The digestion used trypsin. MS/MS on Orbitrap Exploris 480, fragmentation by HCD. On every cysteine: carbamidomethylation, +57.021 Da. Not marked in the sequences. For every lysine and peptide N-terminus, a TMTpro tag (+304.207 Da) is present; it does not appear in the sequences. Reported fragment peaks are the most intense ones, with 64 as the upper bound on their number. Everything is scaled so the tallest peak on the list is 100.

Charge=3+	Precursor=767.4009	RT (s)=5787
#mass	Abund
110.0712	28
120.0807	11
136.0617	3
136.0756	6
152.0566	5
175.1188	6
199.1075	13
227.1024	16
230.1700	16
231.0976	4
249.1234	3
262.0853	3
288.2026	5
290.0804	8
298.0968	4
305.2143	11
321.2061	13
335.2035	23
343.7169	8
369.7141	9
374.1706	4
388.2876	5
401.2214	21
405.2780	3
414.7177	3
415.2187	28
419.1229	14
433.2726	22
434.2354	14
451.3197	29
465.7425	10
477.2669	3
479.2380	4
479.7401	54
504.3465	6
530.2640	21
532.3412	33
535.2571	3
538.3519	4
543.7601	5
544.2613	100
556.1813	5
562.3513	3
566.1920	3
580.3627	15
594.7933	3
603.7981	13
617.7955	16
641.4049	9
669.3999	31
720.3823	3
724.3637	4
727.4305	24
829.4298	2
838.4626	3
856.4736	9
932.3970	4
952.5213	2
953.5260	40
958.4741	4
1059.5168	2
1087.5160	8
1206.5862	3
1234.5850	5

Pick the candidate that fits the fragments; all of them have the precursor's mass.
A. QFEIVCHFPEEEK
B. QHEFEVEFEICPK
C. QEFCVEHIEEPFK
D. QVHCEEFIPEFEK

The answer is D, QVHCEEFIPEFEK. Matched ions (b and y): 4 for A, 2 for B, 6 for C and 18 for D.

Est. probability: 99%
Peaks accounted for: 451.3197 y1 +K | 580.3627 y2 +E | 727.4305 y3 +F | 856.4736 y4 +E | 953.5260 y5 +P | 477.2669 y5^2+ | 433.2726 b1 +Q | 532.3412 b2 +V | 669.3999 b3 +H | 335.2035 b3^2+ | 829.4298 b4 +C | 415.2187 b4^2+ | 958.4741 b5 +E | 479.7401 b5^2+ | 1087.5160 b6 +E | 544.2613 b6^2+ | 1234.5850 b7 +F | 617.7955 b7^2+ | 562.3513 y2-18 | 838.4626 y4-18 | 535.2571 b6-18^2+ | 405.2780 a1 | 504.3465 a2 | 641.4049 a3 | 1059.5168 a6 | 1206.5862 a7 | 199.1075 int(PE-28) | 227.1024 int(PE) | 262.0853 int(CE-28) | 290.0804 int(CE) | 298.0968 int(HC) | 374.1706 int(PEF) | 419.1229 int(CEE) | 556.1813 int(HCEE) | 566.1920 int(CEEF) | 110.0712 H immonium | 120.0807 F immonium | 305.2143 intact tag